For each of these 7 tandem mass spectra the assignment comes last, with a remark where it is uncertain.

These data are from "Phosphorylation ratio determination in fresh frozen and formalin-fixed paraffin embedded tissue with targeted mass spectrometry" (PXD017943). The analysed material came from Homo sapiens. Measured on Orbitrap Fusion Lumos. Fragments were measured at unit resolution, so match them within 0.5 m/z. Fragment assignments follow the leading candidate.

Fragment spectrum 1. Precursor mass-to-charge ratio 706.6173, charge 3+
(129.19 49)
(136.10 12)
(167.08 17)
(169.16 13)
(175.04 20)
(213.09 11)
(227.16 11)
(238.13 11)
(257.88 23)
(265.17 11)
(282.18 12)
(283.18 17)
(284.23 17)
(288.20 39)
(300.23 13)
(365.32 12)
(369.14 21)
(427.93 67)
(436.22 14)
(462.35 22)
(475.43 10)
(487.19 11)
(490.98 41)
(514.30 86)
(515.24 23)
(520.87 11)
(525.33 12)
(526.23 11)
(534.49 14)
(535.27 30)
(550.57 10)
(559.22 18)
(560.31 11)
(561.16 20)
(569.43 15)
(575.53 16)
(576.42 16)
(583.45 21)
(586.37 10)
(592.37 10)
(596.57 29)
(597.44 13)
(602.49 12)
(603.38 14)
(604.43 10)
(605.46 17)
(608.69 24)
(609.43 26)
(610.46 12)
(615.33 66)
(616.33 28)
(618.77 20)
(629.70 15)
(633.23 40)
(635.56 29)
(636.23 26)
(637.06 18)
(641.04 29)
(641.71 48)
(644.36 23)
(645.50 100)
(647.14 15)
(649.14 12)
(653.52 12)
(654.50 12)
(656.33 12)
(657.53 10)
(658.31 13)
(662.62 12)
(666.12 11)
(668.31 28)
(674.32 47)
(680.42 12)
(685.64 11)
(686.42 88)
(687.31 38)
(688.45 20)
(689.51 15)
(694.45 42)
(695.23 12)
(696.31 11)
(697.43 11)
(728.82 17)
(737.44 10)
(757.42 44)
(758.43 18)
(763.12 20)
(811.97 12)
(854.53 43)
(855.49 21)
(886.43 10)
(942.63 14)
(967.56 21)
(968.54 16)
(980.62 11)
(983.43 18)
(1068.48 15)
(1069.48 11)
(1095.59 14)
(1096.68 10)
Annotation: 175.04 = y1+, 282.18 = b3-H2O+, 288.20 = y2+, 300.23 = b3+, 427.93 = y8++, 490.98 = y10-H3PO4++, 514.30 = y4+, 515.24 = y4+ isotope, 520.87 = b9++, 615.33 = y5+, 616.33 = y5+ isotope, 645.50 = y13-H3PO4++ or y12++, 674.32 = p-H3PO4+++, 686.42 = y6+, 687.31 = y6+ isotope, 694.45 = y13++, 757.42 = y7+, 758.43 = y7+ isotope, 854.53 = y8+, 855.49 = y8+ isotope, 1095.59 = y11-H3PO4+, 1096.68 = y11-H3PO4+ isotope
ID: GNKS[Phospho]PS[Phospho]PPDGS[Phospho]PAATPEIR (99%)
Matched intensity: 40%; Observed mass: 2116.830 Da

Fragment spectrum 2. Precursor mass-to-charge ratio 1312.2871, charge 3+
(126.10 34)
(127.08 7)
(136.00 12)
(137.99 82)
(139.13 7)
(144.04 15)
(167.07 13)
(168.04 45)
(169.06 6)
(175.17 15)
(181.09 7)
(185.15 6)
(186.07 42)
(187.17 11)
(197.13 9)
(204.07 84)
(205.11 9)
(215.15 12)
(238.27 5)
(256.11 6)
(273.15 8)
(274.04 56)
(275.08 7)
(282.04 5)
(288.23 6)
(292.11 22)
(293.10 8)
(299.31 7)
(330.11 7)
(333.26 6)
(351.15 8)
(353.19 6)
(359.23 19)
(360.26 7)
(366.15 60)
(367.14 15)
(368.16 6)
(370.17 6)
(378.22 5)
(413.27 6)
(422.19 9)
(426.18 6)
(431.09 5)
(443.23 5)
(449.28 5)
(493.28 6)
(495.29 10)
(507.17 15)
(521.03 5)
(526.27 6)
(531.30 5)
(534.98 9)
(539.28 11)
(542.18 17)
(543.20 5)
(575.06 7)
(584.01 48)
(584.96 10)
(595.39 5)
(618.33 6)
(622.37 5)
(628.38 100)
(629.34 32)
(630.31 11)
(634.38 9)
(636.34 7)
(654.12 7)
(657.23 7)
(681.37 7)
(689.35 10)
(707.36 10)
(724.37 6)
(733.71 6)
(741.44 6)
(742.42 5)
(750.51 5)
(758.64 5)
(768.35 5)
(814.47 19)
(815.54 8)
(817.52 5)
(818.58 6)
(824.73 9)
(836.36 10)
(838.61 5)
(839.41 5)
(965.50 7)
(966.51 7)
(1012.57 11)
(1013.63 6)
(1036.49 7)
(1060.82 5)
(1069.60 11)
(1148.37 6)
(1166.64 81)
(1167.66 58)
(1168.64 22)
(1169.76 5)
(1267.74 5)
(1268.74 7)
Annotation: 136.00 = imm Y, 175.17 = y1+, 197.13 = b2-H2O+, 215.15 = b2+, 288.23 = y2+, 359.23 = y3+, 378.22 = b3+, 507.17 = b4+ or y9++, 531.30 = y5+, 584.01 = y11++, 618.33 = b5-H2O+, 628.38 = y6+, 629.34 = y6+ isotope, 634.38 = y12++, 636.34 = b5+, 689.35 = b6-H2O+, 707.36 = b6+, 814.47 = y7+, 815.54 = y7+ isotope, 824.73 = y16-H3PO4++, 836.36 = b7+, 1012.57 = y9+, 1013.63 = y9+ isotope, 1036.49 = b9+, 1069.60 = y10+, 1166.64 = y11+, 1167.66 = y11+ isotope, 1267.74 = y12+
ID: TLYEEAEEANDLSQQVANLAIS[Phospho]PTTPGPTWPGDALR (75%) / TLYEEAEEANDLS[Phospho]QQVANLAISPTTPGPTWPGDALR (20%)
Same sequence; the site is what is uncertain.
Observed mass: 3933.839 Da

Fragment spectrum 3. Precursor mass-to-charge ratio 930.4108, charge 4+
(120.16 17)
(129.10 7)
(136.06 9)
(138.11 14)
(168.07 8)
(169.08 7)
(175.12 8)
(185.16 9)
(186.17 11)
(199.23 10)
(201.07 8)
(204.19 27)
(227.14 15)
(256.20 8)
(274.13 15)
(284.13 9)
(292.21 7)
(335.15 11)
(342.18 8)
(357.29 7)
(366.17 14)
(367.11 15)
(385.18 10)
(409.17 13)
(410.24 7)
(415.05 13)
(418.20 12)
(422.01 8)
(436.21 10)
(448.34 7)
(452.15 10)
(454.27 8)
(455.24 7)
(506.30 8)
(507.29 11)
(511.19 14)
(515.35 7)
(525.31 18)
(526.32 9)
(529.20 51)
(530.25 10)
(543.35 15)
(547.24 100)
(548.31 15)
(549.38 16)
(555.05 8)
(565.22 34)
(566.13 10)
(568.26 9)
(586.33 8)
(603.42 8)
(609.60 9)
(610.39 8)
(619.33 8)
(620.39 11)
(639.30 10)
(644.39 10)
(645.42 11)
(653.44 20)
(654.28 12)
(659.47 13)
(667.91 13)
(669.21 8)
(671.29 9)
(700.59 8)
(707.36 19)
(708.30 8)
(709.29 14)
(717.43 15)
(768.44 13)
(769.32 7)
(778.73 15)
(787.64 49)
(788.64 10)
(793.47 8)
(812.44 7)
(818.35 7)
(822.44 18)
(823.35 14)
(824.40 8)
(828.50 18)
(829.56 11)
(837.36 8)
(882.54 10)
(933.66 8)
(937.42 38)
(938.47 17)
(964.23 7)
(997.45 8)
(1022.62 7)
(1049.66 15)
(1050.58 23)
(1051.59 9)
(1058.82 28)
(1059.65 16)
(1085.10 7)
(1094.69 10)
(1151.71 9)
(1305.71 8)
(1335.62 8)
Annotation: -
ID: none found
Observed mass: 3717.614 Da

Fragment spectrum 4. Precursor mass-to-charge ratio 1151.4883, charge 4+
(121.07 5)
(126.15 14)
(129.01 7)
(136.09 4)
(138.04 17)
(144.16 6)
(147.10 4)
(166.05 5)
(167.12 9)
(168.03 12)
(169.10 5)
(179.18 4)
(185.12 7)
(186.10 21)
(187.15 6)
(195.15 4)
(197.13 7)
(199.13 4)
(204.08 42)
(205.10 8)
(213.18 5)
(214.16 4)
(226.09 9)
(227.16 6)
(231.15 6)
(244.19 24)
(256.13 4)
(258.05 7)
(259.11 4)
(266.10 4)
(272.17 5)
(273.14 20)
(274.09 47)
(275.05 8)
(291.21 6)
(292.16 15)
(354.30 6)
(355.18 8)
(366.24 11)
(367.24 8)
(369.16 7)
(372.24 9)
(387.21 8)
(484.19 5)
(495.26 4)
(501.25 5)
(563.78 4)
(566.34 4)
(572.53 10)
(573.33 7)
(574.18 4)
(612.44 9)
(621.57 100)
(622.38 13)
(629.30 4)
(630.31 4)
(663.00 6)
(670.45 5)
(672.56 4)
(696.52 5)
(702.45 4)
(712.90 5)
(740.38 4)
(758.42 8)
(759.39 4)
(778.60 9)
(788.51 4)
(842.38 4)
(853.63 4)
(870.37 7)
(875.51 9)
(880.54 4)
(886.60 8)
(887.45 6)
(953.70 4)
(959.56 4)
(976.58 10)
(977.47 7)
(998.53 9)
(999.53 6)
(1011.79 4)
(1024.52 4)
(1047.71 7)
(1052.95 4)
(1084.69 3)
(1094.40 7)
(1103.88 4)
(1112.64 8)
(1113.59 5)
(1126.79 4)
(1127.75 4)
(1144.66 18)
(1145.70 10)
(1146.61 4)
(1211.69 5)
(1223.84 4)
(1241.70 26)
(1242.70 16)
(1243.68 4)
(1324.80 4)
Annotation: -
ID: no confident match
Observed mass: 4601.924 Da

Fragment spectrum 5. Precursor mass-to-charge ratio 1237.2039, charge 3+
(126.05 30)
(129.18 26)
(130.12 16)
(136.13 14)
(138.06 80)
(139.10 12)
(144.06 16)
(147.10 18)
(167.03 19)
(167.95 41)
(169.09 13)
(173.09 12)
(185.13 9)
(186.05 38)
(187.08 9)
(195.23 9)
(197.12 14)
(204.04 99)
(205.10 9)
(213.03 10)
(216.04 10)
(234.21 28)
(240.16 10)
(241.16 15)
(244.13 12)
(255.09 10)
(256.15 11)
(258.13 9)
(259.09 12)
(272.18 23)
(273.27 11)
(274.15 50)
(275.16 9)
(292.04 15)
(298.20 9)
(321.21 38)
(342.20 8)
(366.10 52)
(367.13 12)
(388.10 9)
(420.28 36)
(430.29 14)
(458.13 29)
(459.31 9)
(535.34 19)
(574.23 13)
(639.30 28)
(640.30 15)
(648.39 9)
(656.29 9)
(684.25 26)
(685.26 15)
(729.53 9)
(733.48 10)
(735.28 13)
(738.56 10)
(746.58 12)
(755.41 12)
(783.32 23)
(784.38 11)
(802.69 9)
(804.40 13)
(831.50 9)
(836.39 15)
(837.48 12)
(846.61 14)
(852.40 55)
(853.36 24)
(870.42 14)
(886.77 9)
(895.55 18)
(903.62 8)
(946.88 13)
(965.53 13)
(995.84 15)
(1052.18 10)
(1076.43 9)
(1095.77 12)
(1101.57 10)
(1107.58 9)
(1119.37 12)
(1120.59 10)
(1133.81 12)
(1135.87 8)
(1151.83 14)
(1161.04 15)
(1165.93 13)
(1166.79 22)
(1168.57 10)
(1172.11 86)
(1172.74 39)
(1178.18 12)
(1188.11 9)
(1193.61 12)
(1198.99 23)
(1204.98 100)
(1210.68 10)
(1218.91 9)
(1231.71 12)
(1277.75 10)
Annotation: 147.10 = y1+, 234.21 = y2+, 244.13 = a2+, 255.09 = b2-NH3+, 272.18 = b2+, 321.21 = y3+, 420.28 = y4+, 430.29 = a3+, 535.34 = y5+, 648.39 = y6+, 684.25 = b5+, 685.26 = b5+ isotope, 735.28 = y7+, 755.41 = b13-H3PO4++ or a6+, 783.32 = b6+, 784.38 = b6+ isotope, 804.40 = b13++, 836.39 = y8+, 846.61 = y16-H3PO4++, 852.40 = b7-H3PO4+, 853.36 = b7-H3PO4+ isotope, 895.55 = y16++, 965.53 = y9+, 1052.18 = y19++, 1095.77 = y20++, 1204.98 = p-H3PO4+++, 1277.75 = y12+
ID: DRWPEVS[Phospho]PEDTQSLSLSEES[Phospho]PSKETSLDVSSK (35%) / DRWPEVSPEDT[Phospho]QSLSLSEES[Phospho]PSKETSLDVSSK (30%) / DRWPEVSPEDTQS[Phospho]LSLSEES[Phospho]PSKETSLDVSSK (15%)
Same sequence; the site is what is uncertain.
Observed mass: 3708.590 Da

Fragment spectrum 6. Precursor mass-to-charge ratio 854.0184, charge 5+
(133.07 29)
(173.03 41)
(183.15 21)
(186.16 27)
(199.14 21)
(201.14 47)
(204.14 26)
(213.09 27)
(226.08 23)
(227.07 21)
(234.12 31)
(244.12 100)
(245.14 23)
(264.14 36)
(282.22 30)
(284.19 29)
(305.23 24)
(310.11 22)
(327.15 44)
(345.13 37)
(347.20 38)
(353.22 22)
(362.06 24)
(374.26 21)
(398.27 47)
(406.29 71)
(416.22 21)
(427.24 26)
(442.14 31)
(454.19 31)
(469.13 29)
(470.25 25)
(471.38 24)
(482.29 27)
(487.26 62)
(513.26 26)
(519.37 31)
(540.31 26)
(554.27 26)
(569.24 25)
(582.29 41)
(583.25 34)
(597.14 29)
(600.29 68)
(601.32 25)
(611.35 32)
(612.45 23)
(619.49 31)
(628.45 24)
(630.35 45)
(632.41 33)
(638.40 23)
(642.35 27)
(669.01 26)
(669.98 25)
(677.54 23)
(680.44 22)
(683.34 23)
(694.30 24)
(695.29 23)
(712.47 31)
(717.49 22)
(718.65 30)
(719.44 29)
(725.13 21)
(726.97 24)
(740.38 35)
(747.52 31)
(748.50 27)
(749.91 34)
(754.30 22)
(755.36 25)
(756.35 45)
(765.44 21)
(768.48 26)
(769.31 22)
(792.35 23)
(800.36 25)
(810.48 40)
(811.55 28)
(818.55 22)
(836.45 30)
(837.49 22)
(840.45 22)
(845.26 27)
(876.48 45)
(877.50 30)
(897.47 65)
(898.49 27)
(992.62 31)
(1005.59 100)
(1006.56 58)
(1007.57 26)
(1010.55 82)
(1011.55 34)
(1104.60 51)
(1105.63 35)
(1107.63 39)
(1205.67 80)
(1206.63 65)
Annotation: -
ID: not identified
Observed mass: 4265.056 Da

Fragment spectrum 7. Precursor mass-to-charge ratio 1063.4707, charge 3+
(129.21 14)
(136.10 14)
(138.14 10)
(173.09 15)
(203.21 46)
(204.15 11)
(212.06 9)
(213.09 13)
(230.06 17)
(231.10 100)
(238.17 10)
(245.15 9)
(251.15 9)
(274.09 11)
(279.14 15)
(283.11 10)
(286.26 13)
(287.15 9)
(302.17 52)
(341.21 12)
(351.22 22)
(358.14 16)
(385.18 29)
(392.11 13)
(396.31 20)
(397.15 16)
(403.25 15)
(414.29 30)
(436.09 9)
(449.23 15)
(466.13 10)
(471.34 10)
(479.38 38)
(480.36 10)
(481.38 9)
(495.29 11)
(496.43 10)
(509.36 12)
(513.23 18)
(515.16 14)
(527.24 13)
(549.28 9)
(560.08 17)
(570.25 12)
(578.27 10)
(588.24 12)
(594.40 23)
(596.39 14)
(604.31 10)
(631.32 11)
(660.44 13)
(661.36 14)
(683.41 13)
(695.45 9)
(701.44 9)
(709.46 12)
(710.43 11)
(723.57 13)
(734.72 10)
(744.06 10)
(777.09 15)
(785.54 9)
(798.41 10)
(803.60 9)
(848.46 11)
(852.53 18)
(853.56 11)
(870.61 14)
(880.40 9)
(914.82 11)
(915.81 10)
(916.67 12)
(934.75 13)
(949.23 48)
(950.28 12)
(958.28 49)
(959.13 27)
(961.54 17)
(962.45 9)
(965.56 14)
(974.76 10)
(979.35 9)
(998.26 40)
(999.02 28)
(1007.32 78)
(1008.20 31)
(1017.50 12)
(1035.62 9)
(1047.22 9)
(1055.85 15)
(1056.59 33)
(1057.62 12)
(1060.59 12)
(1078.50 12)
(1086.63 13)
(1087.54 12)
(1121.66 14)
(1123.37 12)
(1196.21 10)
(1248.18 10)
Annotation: 136.10 = imm Y, 203.21 = a2+, 213.09 = b2-H2O+, 231.10 = b2+, 302.17 = b3+, 351.22 = y3+, 385.18 = b4-H2O+, 403.25 = b4+, 479.38 = y4+, 480.36 = y4+ isotope, 513.23 = b5-H2O+, 570.25 = b6-H2O+, 588.24 = b6+, 594.40 = y5+, 683.41 = b7-H2O+, 701.44 = b7+, 798.41 = b8-H2O+, 852.53 = y7+, 853.56 = y7+ isotope, 965.56 = y8+, 1007.32 = y18++, 1060.59 = b10-H2O+, 1078.50 = b10+, 1121.66 = y10-H3PO4+
ID: TEATQGLDYVPSAGTIS[Phospho]PTSS[Phospho]LEEDKGFK (45%) / TEATQGLDYVPSAGTIS[Phospho]PTS[Phospho]SLEEDKGFK (35%) / TEATQGLDYVPSAGTIS[Phospho]PT[Phospho]SSLEEDKGFK (5%)
Same sequence; the site is what is uncertain.
Observed mass: 3187.390 Da